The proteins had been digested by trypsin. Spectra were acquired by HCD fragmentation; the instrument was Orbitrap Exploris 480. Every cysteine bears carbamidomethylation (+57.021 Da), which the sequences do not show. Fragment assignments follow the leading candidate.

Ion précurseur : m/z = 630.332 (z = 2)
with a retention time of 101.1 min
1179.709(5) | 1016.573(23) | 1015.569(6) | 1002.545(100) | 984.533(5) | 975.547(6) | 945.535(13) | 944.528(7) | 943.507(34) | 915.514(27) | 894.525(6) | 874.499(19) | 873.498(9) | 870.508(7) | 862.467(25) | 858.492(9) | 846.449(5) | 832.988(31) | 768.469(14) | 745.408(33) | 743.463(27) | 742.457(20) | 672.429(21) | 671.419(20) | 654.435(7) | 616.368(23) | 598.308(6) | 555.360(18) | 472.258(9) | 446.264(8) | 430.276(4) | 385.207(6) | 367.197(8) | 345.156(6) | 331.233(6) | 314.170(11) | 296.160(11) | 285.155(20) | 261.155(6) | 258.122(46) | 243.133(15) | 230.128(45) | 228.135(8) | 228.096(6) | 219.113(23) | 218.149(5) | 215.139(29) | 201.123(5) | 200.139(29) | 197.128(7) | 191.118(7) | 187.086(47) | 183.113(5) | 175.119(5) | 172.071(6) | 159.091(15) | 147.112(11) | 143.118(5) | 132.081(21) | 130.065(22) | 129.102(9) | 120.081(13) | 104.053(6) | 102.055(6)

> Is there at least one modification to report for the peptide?
None.

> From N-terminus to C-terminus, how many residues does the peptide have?
It has 12 residues.

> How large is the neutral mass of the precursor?
With 1.00728 as the proton mass, (m/z − 1.00728) × 2 = 1258.649 Da.

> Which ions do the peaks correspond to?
[(102.055, "immonium E"), (129.102, "y1-H2O"), (147.112, "y1"), (159.091, "immonium W"), (200.139, "y2-H2O"), (201.123, "y2-NH3"), (218.149, "y2"), (230.128, "a2"), (258.122, "b2"), (331.233, "y3"), (345.156, "b3"), (446.264, "y4"), (616.368, "y6"), (745.408, "y7"), (858.492, "y8"), (915.514, "y9"), (984.533, "y10-H2O"), (1002.545, "y10")]

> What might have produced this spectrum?
* AWSGLEGLDLAK - 99%
Probably co-isolated: EIAAMAGAILAAR, charge 2, m/z 629.35; its peaks: y1 175.119, b2 243.133, b3 314.170, b4 385.207, y4 430.276, y7 671.419, y8 742.457, y9 873.498, y10 944.528, y11 1015.569